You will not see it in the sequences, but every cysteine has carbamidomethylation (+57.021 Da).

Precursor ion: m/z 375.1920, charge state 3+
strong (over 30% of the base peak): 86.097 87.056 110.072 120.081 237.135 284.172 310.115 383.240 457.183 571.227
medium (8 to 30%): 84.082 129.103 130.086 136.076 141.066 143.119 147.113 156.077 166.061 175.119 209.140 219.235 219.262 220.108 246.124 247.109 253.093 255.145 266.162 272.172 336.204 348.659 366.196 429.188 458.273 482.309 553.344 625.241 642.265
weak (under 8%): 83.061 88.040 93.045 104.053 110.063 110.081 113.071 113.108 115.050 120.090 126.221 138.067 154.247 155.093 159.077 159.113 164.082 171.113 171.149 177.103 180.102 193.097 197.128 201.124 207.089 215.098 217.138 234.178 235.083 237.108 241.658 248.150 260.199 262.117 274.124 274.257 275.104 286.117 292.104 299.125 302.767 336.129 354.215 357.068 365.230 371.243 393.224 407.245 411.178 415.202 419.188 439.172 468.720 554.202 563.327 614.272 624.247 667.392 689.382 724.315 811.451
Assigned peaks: 147.113 y1 +K, 284.172 y2 +H, 383.240 y3 +V, 482.309 y4 +V, 241.658 y4²⁺, 553.344 y5 +A, 667.392 y6 +N, 253.093 b2 +HN(deam), 310.115 b3 +G, 457.183 b4 +F, 571.227 b5 +N, 286.117 b5²⁺, 642.265 b6 +A, 129.103 y1-H2O, 130.086 y1-NH3, 266.162 y2-H2O, 365.230 y3-H2O, 235.083 b2-H2O, 292.104 b3-H2O, 439.172 b4-H2O, 554.202 b5-NH3, 624.247 b6-H2O, 625.241 b6-NH3, 429.188 a4, 614.272 a6, 143.119 int AV-CO, 171.113 int AV, 209.140 int VH-CO, 237.135 int VH, 262.117 int FN, 336.204 int VVH, 84.082 immonium K-NH3, 87.056 immonium N, 110.072 immonium H, 120.081 immonium F
Sequences that fit:
#1 HN(deam)GFNAVVHK	secure, 99%
Modified residues: deamidation on N2 | Molecular formula: C50H74N16O14 | Calculated mass: 1122.5570 Da | Mass error: -2.6 ppm | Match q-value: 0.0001

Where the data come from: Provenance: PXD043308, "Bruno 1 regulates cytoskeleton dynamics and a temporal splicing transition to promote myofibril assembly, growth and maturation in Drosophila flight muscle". The specimen is from Drosophila melanogaster. The sample: material: flight muscle. The peptides result from digestion with trypsin. Recorded with HCD fragmentation (instrument: Q Exactive HF).